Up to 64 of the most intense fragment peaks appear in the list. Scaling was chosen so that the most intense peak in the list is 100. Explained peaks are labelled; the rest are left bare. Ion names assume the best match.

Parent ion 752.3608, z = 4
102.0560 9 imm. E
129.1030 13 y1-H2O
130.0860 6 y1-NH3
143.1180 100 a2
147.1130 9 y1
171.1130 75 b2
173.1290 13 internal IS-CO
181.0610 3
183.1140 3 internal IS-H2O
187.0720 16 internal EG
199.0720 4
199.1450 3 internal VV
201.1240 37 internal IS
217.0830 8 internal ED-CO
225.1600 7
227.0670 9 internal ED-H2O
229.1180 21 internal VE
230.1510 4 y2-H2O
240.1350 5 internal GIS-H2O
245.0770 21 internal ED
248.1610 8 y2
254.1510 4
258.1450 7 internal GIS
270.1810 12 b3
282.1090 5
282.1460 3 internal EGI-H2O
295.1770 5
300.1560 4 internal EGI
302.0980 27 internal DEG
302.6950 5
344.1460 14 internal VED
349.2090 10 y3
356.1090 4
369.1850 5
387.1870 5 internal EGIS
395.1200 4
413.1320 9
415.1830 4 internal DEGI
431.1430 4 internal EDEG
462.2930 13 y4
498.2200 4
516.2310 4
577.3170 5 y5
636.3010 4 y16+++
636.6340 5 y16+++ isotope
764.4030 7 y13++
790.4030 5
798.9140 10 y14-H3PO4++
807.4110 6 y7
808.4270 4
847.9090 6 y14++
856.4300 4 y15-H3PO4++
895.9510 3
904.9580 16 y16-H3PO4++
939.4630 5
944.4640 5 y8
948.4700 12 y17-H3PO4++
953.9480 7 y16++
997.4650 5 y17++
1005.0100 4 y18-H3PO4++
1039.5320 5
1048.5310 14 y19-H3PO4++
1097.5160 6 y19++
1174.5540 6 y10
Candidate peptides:
  AVVEDEGISLSPDS(+79.97)PKKTEHTEDLTTK, probability 0.99
Theoretical neutral mass: 3005.4118 Da | Protein's organism: Neurospora crassa | Observed mass: 3005.414 Da | Order not fixed by the main ion series: A1-V2, E4-I8, S9-L10, P12-D13, P15-K17, T18-E19, T21-E22

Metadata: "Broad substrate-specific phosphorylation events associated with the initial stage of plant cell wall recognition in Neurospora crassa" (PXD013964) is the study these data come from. The sample material stems from Neurospora crassa. Conditions of this sample: strain: FGSC 2489; genotype: wild type; medium: Vogel's salts, pre-grown on 2% sucrose; treatment: D-xylose; dose: 2 mM; time: 2 minute; extract: IMAC phosphopeptide enrichment. enzyme=trypsin. The measurements were made on Q Exactive.